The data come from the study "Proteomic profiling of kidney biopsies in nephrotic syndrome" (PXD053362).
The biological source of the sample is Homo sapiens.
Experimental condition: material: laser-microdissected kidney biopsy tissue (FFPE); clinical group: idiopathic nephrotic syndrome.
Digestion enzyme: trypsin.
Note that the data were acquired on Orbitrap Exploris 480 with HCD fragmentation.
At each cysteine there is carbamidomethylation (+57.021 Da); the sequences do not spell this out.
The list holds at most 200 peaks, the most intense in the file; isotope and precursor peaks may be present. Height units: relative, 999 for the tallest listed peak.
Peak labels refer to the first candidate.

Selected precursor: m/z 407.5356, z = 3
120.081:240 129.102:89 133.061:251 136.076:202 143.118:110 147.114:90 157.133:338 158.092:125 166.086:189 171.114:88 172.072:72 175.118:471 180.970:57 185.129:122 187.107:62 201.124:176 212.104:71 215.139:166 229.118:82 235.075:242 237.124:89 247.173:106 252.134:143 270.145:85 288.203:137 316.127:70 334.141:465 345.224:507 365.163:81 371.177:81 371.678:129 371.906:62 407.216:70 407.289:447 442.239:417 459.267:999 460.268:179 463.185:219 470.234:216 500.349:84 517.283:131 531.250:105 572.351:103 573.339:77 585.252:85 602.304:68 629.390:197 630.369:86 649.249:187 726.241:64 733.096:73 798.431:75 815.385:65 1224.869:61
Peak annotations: y1 +R (175.118); y2 +L (288.203); y3 +G (345.224); y4 +N (459.267); y5 +I (572.351); b2 +M(ox)S (235.075); b3 +V (334.141); b4 +E (463.185); b6 +AD (649.249); y1-NH3 (158.092); y4-NH3 (442.239); b3-CH4SO (270.145); b6-CH4SO (585.252); internal GL-CO (143.118); internal GL (171.114); internal NG (172.072); internal SV (187.107); internal VE-CO (201.124); internal VE (229.118); y4 M+1 (460.268)
Peptide: M(ox)SVEADINGLR
Probability: 0.99
Modifications: oxidation on M1; Elemental formula: C49H85N15O19S; Calculated mass: 1219.5867 Da; Explained intensity: 52%; Cleavages seen: 8 of 10